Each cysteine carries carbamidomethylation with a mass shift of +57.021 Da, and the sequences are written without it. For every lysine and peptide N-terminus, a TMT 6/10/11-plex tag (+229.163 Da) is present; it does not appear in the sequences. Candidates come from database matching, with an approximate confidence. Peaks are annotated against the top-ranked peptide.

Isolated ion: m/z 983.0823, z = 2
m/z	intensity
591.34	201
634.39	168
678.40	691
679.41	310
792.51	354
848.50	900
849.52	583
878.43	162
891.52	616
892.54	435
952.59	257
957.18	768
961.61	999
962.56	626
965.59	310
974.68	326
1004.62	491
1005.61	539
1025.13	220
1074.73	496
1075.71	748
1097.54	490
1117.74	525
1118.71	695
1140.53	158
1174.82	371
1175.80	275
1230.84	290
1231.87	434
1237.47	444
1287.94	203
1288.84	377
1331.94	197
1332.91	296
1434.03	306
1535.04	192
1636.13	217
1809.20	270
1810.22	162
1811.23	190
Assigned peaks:
591.34: y3
634.39: b4
678.40: y4
679.41: y4 13C
792.51: b6
848.50: y6
849.52: y6 13C
891.52: b7
892.54: b7 13C
961.61: y7
962.56: y7 13C
1004.62: b8
1074.73: y8
1117.74: b9
1174.82: b10
1175.80: b10 13C
1230.84: y10
1287.94: b11
1331.94: y11
Top hit: TTTTTGVLLGISSQK
Est. probability: 99%
Theoretical neutral mass: 1964.1560 Da; Explained intensity: 54%; Bond coverage: 9 of 14; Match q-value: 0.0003; Source protein: Laminin subunit alpha-2 (LAMA2, P24043); Position in protein: 2970-2984; Neutral mass: 1964.150 Da; Residues the ladder does not order: T1-T4, S13-K15

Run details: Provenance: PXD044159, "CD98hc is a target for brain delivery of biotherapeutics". The analysed material came from Homo sapiens. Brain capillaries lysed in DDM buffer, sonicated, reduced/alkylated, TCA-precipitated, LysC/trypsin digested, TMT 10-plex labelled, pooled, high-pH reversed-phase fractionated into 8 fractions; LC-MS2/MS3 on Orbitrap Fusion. Proteolysis: trypsin. Instrument: Orbitrap Fusion, CID. The fragment scans are low resolution (about ±0.5 m/z).